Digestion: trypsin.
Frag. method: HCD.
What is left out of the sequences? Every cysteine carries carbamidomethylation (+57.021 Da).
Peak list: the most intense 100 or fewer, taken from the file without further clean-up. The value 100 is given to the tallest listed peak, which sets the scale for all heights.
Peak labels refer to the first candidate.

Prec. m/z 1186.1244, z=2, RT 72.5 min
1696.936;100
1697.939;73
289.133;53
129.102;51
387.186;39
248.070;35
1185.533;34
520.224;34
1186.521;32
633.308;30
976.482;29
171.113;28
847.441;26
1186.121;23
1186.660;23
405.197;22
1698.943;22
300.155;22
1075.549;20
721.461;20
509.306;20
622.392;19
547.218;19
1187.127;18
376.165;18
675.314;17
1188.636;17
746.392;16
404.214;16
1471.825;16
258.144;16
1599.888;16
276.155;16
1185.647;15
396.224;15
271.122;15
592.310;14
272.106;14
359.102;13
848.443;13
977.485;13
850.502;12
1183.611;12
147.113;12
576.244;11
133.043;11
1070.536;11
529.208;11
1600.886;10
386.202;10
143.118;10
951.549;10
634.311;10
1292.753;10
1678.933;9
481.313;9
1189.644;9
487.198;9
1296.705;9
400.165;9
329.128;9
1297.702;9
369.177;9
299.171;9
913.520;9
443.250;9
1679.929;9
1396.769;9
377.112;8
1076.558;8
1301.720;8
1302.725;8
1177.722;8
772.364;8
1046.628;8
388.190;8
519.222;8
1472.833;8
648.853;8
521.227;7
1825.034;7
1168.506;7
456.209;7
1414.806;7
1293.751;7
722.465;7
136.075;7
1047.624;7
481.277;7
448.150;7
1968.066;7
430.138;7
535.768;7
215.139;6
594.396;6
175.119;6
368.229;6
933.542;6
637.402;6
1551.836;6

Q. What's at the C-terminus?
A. Lysine, K.

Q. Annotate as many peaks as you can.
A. 147.113 -> y1 +K | 276.155 -> y2 +E | 405.197 -> y3 +E | 520.224 -> y4 +D | 633.308 -> y5 +L | 746.392 -> y6 +L | 847.441 -> y7 +T | 976.482 -> y8 +E | 1075.549 -> y9 +V | 1188.636 -> y10 +L | 1301.720 -> y11 +L | 1414.806 -> y12 +L | 1471.825 -> y13 +G | 1599.888 -> y15 +GA | 1696.936 -> y16 +P | 1825.034 -> y17 +K | 171.113 -> b2 +VA | 300.155 -> b3 +E | 387.186 -> b4 +S | 547.218 -> b5 +C | 675.314 -> b6 +K | 772.364 -> b7 +P | 1070.536 -> b11 | 535.768 -> b11(2+) | 1183.611 -> b12 +L | 592.310 -> b12(2+) | 1296.705 -> b13 +L | 648.853 -> b13(2+) | 129.102 -> y1-18 | 258.144 -> y2-18 | 1678.933 -> y16-18 | 369.177 -> b4-18 | 529.208 -> b5-18 | 143.118 -> a2 | 519.222 -> a5 | 1186.121 -> p(2+) | 215.139 -> int TL | 248.070 -> int SC | 289.133 -> int CK | 299.171 -> int GAGL | 359.102 -> int ESC-18 | 376.165 -> int SCK | 377.112 -> int ESC | 396.224 -> int PGAGL | 443.250 -> int LVET | 448.150 -> int AESC | 509.306 -> int PGAGLL | 133.043 -> immonium C(cam) | 388.190 -> b4 iso1 | 521.227 -> y4 iso1 | 634.311 -> y5 iso1 | 848.443 -> y7 iso1 | 977.485 -> y8 iso1 | 1076.558 -> y9 iso1 | 1189.644 -> y10 iso1 | 1297.702 -> b13 iso1 | 1302.725 -> y11 iso1 | 1472.833 -> y13 iso1 | 1600.886 -> y15 iso1 | 1679.929 -> y16-18 iso1 | 1697.939 -> y16 iso1 | 1698.943 -> y16 iso2

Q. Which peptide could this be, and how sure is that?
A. VAESCKPGAGLLLVETLLDEEK
Confidence: almost certain, 99%

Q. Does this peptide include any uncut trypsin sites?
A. None were missed.

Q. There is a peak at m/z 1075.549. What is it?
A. m/z 1075.549: y9, the last 9 residues (VETLLDEEK), charge 1+.

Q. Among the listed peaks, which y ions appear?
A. y1, y2, y3, y4, y5, y6, y7, y8, y9, y10, y11, y12, y13, y15, y16 and y17.

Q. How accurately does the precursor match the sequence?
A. The m/z calculates to 1186.1249, so the error is -0.4 ppm.